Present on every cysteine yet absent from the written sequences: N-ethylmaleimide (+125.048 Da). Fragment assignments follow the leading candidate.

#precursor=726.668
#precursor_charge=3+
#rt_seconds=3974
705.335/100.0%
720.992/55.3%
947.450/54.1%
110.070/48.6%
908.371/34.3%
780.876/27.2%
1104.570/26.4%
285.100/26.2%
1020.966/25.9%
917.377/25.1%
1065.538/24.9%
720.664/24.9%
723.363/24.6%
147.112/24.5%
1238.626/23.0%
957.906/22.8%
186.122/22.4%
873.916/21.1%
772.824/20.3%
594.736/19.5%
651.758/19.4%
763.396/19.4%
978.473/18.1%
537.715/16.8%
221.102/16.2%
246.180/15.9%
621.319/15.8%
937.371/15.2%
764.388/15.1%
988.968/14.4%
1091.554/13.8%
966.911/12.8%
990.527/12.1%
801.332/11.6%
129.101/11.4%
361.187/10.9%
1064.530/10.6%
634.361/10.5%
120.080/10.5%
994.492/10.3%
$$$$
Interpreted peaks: y1 at 147.112, y2 at 246.180, y6 at 634.361, y7 at 763.396, y9 at 990.527, y10 at 1104.570, y11^2+ at 621.319, y13^2+ at 723.363, y14^2+ at 780.876, y15^2+ at 873.916, y16^2+ at 947.450, y17^2+ at 1020.966, b2 at 285.100, b7 at 937.371, b8^2+ at 537.715, b9^2+ at 594.736, b10^2+ at 651.758, b12^2+ at 772.824, b13^2+ at 801.332, b15^2+ at 917.377, b16^2+ at 966.911, y1-H2O at 129.101, y17-CH4SO^2+ at 988.968, b2-CH4SO at 221.102, b15-H2O^2+ at 908.371, b16-H2O^2+ at 957.906, precursor-CH4SO^3+ at 705.335, precursor-H2O^3+ at 720.664, precursor-NH3^3+ at 720.992, immonium H at 110.070, immonium F at 120.080
Hits: {"HM[Oxidation]FWDGFHNNLEGMTVVK": "firm, 99%"}
Theoretical neutral mass: 2176.9823 Da | Cleavages seen: 15 of 17 | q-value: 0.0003 | Measured neutral mass: 2176.982 Da | Order taken from the database: G6-F7, M14-T15

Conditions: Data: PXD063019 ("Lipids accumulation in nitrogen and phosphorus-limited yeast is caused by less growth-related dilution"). Species in the dataset: Yarrowia lipolytica and Rhodotorula toruloides. Conditions of this sample: strain: IFO0880; material: cells; method: label-free data-dependent acquisition, Orbitrap Fusion Lumos. The proteins had been digested by trypsin. How were the ions fragmented? By HCD.